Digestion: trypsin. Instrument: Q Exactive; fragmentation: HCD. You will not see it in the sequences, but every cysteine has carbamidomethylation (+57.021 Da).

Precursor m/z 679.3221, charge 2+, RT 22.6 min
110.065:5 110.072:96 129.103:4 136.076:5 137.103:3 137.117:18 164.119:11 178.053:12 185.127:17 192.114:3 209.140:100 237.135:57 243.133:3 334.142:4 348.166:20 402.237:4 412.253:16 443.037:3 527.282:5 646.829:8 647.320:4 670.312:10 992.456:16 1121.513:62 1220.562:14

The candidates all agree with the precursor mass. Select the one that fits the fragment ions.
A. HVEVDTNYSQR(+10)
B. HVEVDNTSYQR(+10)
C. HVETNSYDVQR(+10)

Option C, HVETNSYDVQR(+10).

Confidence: secure
Matched peaks:
ion	m/z
immonium H	110.07
immonium Y	136.08
y1	185.13
a2	209.14
b2	237.14
b3-H2O	348.17
y3	412.25
y4	527.28
parent-H2O²⁺	670.31
y8	992.46
y9	1121.51
y10	1220.56